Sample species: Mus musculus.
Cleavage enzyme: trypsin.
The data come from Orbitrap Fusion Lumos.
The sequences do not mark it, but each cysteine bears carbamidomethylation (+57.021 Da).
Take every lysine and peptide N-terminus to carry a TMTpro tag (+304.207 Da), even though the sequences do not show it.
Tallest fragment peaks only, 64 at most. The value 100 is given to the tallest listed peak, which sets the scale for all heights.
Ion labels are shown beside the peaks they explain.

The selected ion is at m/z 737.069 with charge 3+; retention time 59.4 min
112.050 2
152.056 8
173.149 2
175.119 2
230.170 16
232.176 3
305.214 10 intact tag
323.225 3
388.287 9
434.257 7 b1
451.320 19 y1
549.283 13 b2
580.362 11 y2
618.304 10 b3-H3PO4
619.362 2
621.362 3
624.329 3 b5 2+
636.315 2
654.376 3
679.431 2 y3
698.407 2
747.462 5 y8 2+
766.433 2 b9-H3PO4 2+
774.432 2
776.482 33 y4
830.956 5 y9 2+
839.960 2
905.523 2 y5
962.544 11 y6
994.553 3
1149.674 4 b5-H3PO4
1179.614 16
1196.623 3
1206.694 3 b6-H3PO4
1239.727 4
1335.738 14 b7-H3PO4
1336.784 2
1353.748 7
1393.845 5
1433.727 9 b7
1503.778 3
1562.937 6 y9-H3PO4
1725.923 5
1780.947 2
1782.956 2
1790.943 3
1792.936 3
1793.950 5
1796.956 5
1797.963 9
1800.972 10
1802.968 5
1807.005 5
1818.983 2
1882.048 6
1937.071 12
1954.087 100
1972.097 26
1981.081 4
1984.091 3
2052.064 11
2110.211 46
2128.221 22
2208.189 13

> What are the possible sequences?
- EDS(ph)VKGEPVEK: 99%

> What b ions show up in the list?
b1, b2, b5 and b7.

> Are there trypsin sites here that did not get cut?
Yes, 1: after K5.

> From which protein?
SAFB-like transcription modulator (Sltm, Q8CH25), residues 309 to 319.

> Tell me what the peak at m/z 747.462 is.
Peak at m/z 747.462, assigned y8 2+: the last 8 residues (VKGEPVEK), charge 2+.